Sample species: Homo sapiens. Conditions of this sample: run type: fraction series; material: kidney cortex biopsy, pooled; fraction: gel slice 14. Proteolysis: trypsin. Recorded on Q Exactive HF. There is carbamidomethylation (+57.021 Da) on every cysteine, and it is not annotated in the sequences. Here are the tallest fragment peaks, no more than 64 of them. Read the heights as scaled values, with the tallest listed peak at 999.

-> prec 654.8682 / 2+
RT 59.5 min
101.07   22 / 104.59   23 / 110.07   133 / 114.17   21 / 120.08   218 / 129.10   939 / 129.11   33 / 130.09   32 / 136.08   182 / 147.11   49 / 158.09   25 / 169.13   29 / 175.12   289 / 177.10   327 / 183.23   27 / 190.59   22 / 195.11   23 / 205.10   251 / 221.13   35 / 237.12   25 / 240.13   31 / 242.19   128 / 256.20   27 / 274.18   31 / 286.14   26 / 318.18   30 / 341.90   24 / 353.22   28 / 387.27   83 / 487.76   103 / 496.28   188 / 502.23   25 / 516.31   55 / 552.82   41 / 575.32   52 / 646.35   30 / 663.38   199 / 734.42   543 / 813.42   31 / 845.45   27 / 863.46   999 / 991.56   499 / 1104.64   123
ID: GFLKEAFELVR, probability 99%
PTMs: none | Chemical formula: C62H97N15O16 | Calculated mass: 1307.7238 Da | Mass error: -1.5 ppm | Share of listed intensity explained: 71% | Cleavages seen: 9 of 10 | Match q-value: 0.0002 | Neutral mass: 1307.722 Da
Fragment assignments:
120.08,Imm-F
129.11,Imm-R
158.09,y1-NH3
175.12,y1
177.10,a2
205.10,b2
242.19,LK internal
274.18,y2
318.18,b3
387.27,y3
487.76,y8-NH3++
496.28,y8++
516.31,y4
552.82,y9++
575.32,b5
646.35,b6
663.38,y5
734.42,y6
845.45,y7-H2O
863.46,y7
991.56,y8
1104.64,y9